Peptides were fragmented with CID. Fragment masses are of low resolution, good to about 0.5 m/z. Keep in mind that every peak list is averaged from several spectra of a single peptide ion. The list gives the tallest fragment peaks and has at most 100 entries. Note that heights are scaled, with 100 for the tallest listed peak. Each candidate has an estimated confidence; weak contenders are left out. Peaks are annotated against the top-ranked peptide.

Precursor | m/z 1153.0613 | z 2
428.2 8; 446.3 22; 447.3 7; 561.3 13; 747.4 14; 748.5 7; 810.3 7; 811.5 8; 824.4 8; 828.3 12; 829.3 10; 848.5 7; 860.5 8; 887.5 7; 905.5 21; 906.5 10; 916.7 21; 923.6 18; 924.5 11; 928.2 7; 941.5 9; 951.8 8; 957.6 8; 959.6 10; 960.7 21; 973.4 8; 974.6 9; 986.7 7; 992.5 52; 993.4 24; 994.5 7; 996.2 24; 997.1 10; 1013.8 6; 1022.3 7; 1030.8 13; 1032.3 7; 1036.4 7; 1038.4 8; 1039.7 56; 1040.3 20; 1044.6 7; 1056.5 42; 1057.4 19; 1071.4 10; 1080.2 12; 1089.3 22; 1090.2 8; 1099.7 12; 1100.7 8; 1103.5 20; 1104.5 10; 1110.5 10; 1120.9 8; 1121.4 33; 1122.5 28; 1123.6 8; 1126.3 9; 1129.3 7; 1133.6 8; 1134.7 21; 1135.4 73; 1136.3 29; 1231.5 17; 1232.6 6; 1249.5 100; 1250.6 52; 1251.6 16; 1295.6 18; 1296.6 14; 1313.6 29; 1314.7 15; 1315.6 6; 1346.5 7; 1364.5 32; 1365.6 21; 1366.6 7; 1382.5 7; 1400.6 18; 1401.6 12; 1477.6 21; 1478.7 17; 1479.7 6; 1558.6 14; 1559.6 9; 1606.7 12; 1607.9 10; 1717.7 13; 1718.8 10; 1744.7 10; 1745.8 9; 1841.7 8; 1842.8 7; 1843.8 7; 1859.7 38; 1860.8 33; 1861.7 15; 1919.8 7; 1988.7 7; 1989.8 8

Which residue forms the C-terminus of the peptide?
Lysine, i.e. K.

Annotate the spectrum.
m/z 428.2: y4-H2O+
m/z 446.3: y4+
m/z 447.3: y4+ iso1
m/z 561.3: y5+
m/z 747.4: y7+
m/z 748.5: y7+ iso1
m/z 810.3: b9-H2O+
m/z 811.5: b9-NH3+
m/z 828.3: b9+
m/z 848.5: y8+
m/z 887.5: y9-H2O+
m/z 905.5: y9+
m/z 906.5: y9+ iso1
m/z 941.5: b10+
m/z 960.7: y18++
m/z 992.5: y10+
m/z 993.4: y10+ iso1
m/z 996.2: y19++
m/z 1038.4: b11-H2O+
m/z 1039.7: y20++
m/z 1044.6: b21++
m/z 1056.5: b11+
m/z 1057.4: b11+ iso1
m/z 1080.2: b22++ or y21-H2O++
m/z 1089.3: y21++
m/z 1103.5: y11-H2O+
m/z 1104.5: y11-H2O+ iso1
m/z 1121.4: y11+
m/z 1122.5: y11+ iso1
m/z 1231.5: y12-H2O+
m/z 1249.5: y12+
m/z 1250.6: y12+ iso1
m/z 1295.6: b13-H2O+
m/z 1296.6: b13-H2O+ iso1
m/z 1313.6: b13+
m/z 1314.7: b13+ iso1
m/z 1346.5: y13-H2O+
m/z 1364.5: y13+
m/z 1365.6: y13+ iso1
m/z 1382.5: b14-H2O+
m/z 1400.6: b14+
m/z 1401.6: b14+ iso1
m/z 1477.6: y14+
m/z 1478.7: y14+ iso1
m/z 1558.6: b16+
m/z 1559.6: b16+ iso1
m/z 1606.7: y15+
m/z 1717.7: y16-NH3+
m/z 1718.8: y16-NH3+ iso1
m/z 1744.7: b18+
m/z 1745.8: b18+ iso1
m/z 1841.7: b19-H2O+
m/z 1859.7: b19+
m/z 1860.8: b19+ iso1
m/z 1919.8: y18+
m/z 1988.7: b20+
m/z 1989.8: b20+ iso1

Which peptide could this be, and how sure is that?
* GAVSAGQQELDKESGTSVDEVAK, probability 0.99